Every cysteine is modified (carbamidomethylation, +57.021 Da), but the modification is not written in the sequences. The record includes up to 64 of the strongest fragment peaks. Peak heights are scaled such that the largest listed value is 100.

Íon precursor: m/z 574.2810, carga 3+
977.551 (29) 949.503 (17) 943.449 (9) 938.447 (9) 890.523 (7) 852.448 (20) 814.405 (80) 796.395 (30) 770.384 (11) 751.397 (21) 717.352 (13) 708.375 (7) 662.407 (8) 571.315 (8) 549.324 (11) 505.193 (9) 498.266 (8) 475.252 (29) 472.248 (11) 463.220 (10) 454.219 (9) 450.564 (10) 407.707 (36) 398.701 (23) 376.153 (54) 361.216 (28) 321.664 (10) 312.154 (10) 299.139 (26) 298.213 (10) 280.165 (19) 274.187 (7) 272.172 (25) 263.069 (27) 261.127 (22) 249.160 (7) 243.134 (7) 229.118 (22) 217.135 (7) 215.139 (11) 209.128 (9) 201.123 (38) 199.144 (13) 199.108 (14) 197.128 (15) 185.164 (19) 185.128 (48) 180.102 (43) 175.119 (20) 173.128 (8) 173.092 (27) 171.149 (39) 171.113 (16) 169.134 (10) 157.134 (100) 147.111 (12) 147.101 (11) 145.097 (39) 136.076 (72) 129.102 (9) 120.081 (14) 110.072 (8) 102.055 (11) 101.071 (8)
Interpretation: AVLEYGYEYLGNSSR, 55%; else anything else, 45%
Assignments: 175.12 is y1 +R | 398.70 is y7++ | 171.11 is b2 +AV | 796.40 is b7 | 454.22 is y8-H2O++ | 102.06 is immonium E | 136.08 is immonium Y

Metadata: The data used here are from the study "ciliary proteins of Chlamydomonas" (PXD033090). Origin (species): Chlamydomonas reinhardtii. The study asks how different transition zone proteins control the protein composition of cilia in Chlamydomonas reinhardtii. Cilia were isolated from wild type and three transition zone mutants (tctn1, cep290, nphp4) and profiled by label-free proteomics. Sample details: strain: 21gr (CC-1690, mt+); genotype: wild type; material: cilia. Digestion protease: trypsin. For these measurements the instrument was Q Exactive HF and fragmentation was done by HCD.